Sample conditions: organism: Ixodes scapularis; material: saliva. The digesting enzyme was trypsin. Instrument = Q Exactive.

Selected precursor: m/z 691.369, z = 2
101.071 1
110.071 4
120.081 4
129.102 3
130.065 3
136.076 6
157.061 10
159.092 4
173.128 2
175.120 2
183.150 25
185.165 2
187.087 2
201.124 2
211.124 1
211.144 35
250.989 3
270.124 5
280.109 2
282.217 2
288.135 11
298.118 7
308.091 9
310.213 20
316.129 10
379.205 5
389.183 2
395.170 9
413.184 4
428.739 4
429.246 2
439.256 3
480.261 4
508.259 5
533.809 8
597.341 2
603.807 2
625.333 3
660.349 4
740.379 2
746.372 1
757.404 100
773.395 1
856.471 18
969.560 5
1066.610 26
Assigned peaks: y1 (175.120); y6 (660.349); y7 (757.404); y7²⁺ (379.205); y8 (856.471); y8²⁺ (428.739); y9 (969.560); y10 (1066.610); y10²⁺ (533.809); b2 (316.129); b3 (413.184); b5 (625.333); y7-NH3 (740.379); b2-H2O (298.118); b3-H2O (395.170); b4-H2O (508.259); a2 (288.135); a5 (597.341); int. SL-CO (173.128); int. PI-CO (183.150); int. SL (201.124); int. PI (211.144); int. PIV (310.213); imm(W) (159.092)
Putative IDs:
1. EWPIVPGPMSLR | very high, 99%
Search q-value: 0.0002
Source protein: Putative conserved secreted protein (A0A4D5RK52)
Protein's organism: Ixodes scapularis
Residues the ladder does not order: E1-W2, G7-L11